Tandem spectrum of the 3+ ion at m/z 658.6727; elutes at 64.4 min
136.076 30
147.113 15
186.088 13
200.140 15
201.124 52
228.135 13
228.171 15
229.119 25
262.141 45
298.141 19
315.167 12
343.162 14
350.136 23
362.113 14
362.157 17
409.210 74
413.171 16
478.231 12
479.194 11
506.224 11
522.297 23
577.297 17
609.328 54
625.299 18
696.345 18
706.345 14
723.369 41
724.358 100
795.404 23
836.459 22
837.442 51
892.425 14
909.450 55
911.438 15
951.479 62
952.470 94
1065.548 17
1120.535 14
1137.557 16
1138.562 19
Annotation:
147.11,y1 +K
262.14,y2 +D
409.21,y3 +F
522.30,y4 +L
609.33,y5 +S
837.44,y7 +IN(+0.98)
952.47,y8 +D
1065.55,y9 +I
228.17,b2 +VK
577.30,b5 +EGY
724.36,b6 +F
795.40,b7 +A
909.45,b8 +N
1137.56,b10 +ID
706.35,b6-H2O
892.43,b8-NH3
1120.54,b10-NH3
186.09,int. AN
200.14,int. NI-CO
201.12,int. SL
228.14,int. NI
229.12,int. ID
315.17,int. KEG
343.16,int. NID
350.14,int. EGY
478.23,int. KEGY
136.08,imm Y
1138.56,b10 13C
Shortlist:
* VKEGYFANIDIN(+0.98)SLFDK | 0.85
Precursor error: +9.1 ppm
Cleavages seen: 12 of 16
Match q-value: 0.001
From protein: PH domain-containing protein DDB_G0275795 (DDB_G0275795, Q1ZXL0)
Protein's organism: Dictyostelium discoideum
Measured neutral mass: 1972.996 Da
Order not shown by the fragments: V1-K2, E3-Y5, I11-N12

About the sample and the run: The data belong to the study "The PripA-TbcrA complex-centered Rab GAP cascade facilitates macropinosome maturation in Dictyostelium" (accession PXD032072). The specimen is from Dictyostelium discoideum. The digestion used trypsin. Instrument used: Q Exactive. Fragmentation used: HCD.